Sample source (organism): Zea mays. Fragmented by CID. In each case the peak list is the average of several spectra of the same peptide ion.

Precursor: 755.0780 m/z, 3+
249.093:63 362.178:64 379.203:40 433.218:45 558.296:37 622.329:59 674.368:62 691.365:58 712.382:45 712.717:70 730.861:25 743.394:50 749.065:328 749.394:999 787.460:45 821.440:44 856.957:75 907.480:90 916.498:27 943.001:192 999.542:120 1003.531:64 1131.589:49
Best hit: QHIATAFLHLQSEISEALVR (0.99)
Modifications: none
Formula: C101H163N29O30
Theoretical neutral mass: 2262.2121 Da
Matched intensity: 97%
Bonds covered: 12 of 19
Residues the ladder does not order: F7-L8, H9-L10, S15-R20
Identified fragments:
249.093 63 b2-NH3
362.178 64 b3-NH3
379.203 40 b3
433.218 45 b4-NH3
558.296 37 b10-NH3(2+)
622.329 59 b6
674.368 62 y6
691.365 58 y12(2+)
712.382 45 y19(3+)
712.717 70 y19(3+)+i
730.861 25 ?
743.394 50 ?
749.065 328 precursor-H2O(3+)
749.394 999 precursor-NH3(3+)
787.460 45 y7
821.440 44 y14(2+)
856.957 75 y15(2+)
907.480 90 y16(2+)
916.498 27 y8
943.001 192 y17(2+)
999.542 120 y18(2+)
1003.531 64 y9
1131.589 49 y10